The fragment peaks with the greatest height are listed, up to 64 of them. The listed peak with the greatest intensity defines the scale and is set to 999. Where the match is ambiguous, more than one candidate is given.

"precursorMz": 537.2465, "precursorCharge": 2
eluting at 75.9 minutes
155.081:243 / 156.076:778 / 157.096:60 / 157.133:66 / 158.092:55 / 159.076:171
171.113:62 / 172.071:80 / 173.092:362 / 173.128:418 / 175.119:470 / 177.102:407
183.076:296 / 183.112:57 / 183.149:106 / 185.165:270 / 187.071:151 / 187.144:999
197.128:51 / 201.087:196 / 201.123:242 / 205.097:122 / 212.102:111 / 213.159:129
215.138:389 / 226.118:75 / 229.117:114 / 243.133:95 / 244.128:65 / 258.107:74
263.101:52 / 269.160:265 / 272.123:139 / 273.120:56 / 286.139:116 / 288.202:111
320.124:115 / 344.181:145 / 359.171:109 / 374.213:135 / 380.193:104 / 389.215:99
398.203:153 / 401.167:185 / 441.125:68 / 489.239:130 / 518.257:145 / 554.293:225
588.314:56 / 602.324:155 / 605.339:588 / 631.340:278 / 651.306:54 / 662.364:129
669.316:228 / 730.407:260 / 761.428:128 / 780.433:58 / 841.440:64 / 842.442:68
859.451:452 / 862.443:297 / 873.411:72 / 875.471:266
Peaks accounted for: 156.076 is y1 +H, 269.160 is y2 +I, 398.203 is y3 +E, 554.293 is y5 +GV, 669.316 is y6 +D, 873.411 is y8 +GF, 201.087 is b2 +EA, 258.107 is b3 +G, 380.193 is y3-H2O, 651.306 is y6-H2O, 183.076 is b2-H2O, 173.092 is a2, 272.123 is DGV internal, 286.139 is GVE internal, 320.124 is GFD internal, 401.167 is DGVE internal
Match: EAGFDGVEIH
Confidence in the match: high
Theoretical neutral mass: 1072.4825 Da | Mass error: -3.8 ppm | Explained intensity: 28% | Bonds covered: 7 of 9 | Taxon: Ruegeria pomeroyi | Specificity: one end was not made by the enzyme

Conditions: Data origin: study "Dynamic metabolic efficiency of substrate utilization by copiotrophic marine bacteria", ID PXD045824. Species listed for the study: Alteromonas macleodii and Ruegeria pomeroyi DSS-3. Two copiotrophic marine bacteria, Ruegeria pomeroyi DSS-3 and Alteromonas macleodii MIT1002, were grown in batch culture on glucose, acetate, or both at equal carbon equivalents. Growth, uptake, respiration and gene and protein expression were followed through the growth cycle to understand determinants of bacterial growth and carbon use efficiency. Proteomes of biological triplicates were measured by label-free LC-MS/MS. Recorded for this sample: strain: DSS-3; material: cells; medium: acetate. The enzyme used for digestion was trypsin. Note that the instrument was Orbitrap Fusion.